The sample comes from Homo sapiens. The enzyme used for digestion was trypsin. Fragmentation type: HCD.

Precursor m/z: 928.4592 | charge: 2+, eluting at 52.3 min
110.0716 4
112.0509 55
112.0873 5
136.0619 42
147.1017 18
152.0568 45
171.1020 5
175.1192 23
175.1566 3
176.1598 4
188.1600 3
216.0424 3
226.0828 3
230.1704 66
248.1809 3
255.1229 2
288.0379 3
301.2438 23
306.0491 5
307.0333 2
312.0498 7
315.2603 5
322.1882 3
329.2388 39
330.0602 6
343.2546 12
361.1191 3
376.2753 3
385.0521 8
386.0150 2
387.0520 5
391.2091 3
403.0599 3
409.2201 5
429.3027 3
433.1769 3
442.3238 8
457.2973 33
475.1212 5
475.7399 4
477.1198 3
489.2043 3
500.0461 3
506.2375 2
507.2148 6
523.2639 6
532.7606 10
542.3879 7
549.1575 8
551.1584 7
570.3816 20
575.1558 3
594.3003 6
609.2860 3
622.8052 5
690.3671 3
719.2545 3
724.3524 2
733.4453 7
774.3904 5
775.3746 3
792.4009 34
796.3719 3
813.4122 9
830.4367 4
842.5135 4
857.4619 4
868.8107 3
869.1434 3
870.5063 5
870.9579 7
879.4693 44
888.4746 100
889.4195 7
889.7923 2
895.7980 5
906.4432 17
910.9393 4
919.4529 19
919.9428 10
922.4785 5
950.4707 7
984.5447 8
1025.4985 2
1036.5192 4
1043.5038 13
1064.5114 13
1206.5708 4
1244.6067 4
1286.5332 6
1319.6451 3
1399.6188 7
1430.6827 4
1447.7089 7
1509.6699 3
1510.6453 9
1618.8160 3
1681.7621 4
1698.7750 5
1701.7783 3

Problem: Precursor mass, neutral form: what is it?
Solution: First m/z − 1.00728, then × 2: 1854.904 Da.

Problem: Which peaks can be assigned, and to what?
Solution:
* 175.1192 = y1 +R
* 322.1882 = y2 +F
* 409.2201 = y3 +S
* 523.2639 = y4 +N
* 594.3003 = y5 +A
* 792.4009 = y7 +PT
* 906.4432 = y8 +N
* 1043.5038 = y9 +H
* 1286.5332 = y10 +Y[+79.9663]
* 1399.6188 = y11 +I
* 329.2388 = b1 +[+229.1629]-V
* 457.2973 = b2 +Q
* 570.3816 = b3 +I
* 813.4122 = b4 +Y[+79.9663]
* 950.4707 = b5 +H
* 1064.5114 = b6 +N
* 532.7606 = b6^2+
* 724.3524 = b10^2+
* 391.2091 = y3-H2O
* 506.2375 = y4-NH3
* 774.3904 = y7-H2O
* 775.3746 = y7-NH3
* 889.4195 = y8-NH3
* 1025.4985 = y9-H2O
* 1509.6699 = y12-H2O
* 1510.6453 = y12-NH3
* 1244.6067 = b8-H2O
* 622.8052 = b8-H2O^2+
* 301.2438 = a1
* 429.3027 = a2
* 542.3879 = a3
* 922.4785 = a5
* 1036.5192 = a6
* 879.4693 = p-H3PO4^2+
* 919.4529 = p-H2O^2+
* 919.9428 = p-NH3^2+
* 110.0716 = imm. H
* 112.0873 = imm. R-NH3
* 216.0424 = imm. Y(ph)
* 230.1704 = whole tag

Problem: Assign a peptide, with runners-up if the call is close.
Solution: [+229.1629]-VQIY[+79.9663]HNPTANSFR (99%)

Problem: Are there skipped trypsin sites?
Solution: Zero missed sites.

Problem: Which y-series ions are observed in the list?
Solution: y1, y2, y3, y4, y5, y7, y8, y9, y10 and y11.